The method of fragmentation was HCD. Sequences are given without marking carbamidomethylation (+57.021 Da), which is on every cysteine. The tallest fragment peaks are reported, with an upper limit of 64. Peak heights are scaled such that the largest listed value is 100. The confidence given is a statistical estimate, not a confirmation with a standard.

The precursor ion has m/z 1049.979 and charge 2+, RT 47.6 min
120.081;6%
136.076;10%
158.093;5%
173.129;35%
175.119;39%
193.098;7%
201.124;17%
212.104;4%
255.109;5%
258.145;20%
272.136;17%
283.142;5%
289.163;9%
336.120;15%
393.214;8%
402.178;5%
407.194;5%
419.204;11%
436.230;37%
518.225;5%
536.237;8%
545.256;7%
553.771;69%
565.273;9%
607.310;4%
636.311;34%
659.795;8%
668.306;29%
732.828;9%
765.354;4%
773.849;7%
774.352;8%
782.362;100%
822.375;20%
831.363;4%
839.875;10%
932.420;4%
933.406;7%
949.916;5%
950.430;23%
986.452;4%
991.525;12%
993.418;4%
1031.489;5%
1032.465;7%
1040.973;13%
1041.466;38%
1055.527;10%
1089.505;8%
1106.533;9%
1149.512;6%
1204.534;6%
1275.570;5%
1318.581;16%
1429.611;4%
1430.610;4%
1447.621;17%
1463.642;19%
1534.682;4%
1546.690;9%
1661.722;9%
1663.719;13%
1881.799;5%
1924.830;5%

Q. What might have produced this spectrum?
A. SLGYDVENDRQGEAEFNR
P(correct): 99%
Lower-ranked matches: none found

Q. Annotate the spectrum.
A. immonium F at 120.081; immonium Y at 136.076; y1-NH3 at 158.093; a2 at 173.129; y1 at 175.119; b2 at 201.124; b3 at 258.145; y2-NH3 at 272.136; y2 at 289.163; internal-GYD at 336.120; y3-NH3 at 419.204; y3 at 436.230; b5-H2O at 518.225; b5 at 536.237; y9-NH3^2 at 545.256; y9^2 at 553.771; y4 at 565.273; y5 at 636.311; y11-NH3^2 at 659.795; y11^2 at 668.306; y12^2 at 732.828; y6 at 765.354; y13-NH3^2 at 773.849; y13-NH3^2+i at 774.352; y13^2 at 782.362; y7 at 822.375; y14-NH3^2 at 831.363; y14^2 at 839.875; y8-H2O at 932.420; y8-NH3 at 933.406; y16^2 at 949.916; y8 at 950.430; b9 at 993.418; precursor-H2O^2 at 1040.973; precursor-NH3^2 at 1041.466; y9-NH3 at 1089.505; y9 at 1106.533; b10 at 1149.512; y10-NH3 at 1204.534; y11-NH3 at 1318.581; y12-NH3 at 1447.621; b13 at 1463.642; b14 at 1534.682; y13-NH3 at 1546.690; y14-NH3 at 1661.722; b15 at 1663.719; y16-NH3 at 1881.799; b17 at 1924.830

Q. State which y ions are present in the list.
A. y1, y2, y3, y4, y5, y6, y7, y8, y9, y11, y12, y13, y14 and y16.

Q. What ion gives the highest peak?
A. m/z 782.362 is identified as y13^2, representing the last 13 residues (VENDRQGEAEFNR), charge 2+.